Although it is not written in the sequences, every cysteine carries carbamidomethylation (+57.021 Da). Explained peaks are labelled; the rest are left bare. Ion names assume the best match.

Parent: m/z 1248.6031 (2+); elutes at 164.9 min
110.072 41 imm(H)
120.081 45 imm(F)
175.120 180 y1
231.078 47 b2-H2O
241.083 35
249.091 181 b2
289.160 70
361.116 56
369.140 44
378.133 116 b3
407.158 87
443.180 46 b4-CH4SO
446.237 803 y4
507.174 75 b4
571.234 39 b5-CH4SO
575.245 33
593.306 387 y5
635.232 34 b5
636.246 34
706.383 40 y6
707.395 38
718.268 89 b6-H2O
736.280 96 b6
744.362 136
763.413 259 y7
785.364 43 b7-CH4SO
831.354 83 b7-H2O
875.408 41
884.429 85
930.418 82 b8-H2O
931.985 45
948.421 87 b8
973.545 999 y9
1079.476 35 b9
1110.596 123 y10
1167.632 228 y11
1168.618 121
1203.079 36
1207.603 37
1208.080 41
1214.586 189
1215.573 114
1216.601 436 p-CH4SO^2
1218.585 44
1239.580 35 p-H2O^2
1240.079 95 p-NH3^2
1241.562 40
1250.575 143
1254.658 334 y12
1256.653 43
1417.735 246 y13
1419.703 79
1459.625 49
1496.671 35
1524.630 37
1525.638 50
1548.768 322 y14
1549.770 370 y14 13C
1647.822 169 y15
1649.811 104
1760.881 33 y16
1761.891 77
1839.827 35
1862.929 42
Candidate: M(ox)TEEQTLVMYSGHPLGLFPSSR 99%
Chemical formula: C109H170N28O35S2
Monoisotopic mass: 2495.1825 Da
Share of listed intensity explained: 75%
Backbone bonds with an ion: 17 of 21
Taxon: Homo sapiens
Neutral mass: 2495.192 Da
Residues the ladder does not order: M1-T2, P14-L15, P19-S21

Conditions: The sample was obtained from Homo sapiens. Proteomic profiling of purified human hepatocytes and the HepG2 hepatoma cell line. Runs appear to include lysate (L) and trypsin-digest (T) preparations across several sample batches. Conditions of this sample: method: Q Exactive, LC-MS/MS. Digestion was done with trypsin. Fragmentation was done with HCD.